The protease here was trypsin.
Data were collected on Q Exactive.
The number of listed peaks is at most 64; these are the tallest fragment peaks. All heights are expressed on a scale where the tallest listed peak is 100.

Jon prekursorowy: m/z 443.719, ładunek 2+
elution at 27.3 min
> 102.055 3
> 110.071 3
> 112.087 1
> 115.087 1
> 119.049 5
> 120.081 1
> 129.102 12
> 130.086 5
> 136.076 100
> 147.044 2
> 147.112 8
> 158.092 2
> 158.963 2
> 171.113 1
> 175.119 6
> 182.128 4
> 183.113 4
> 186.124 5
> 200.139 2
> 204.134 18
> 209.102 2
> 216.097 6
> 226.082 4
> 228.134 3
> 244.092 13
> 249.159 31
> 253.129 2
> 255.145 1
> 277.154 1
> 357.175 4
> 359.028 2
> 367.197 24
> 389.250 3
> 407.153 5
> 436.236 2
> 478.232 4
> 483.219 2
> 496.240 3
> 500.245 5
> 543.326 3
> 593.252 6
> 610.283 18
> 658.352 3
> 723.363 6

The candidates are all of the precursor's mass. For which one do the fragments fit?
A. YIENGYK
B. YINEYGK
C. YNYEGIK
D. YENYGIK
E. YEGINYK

YINEYGK, labeled B.

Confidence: confident
Peak identities:
| m/z | ion |
|---|---|
| 136.076 | imm Y |
| 249.159 | a2 |
| 367.197 | y3 |
| 204.134 | y2 |
| 610.283 | y5 |
| 244.092 | internal NE |
| 129.102 | y1-H2O |
| 147.112 | y1 |
| 723.363 | y6 |
| 216.097 | internal NE-CO |
| 593.252 | y5-NH3 |
| 407.153 | internal NEY |
| 130.086 | y1-NH3 |
| 186.124 | y2-H2O |
| 478.232 | y4-H2O |
| 357.175 | internal INE |
| 226.082 | internal NE-H2O |
| 496.240 | y4 |
| 228.134 | internal IN |
| 102.055 | imm E |
| 200.139 | internal IN-CO |
| 277.154 | b2 |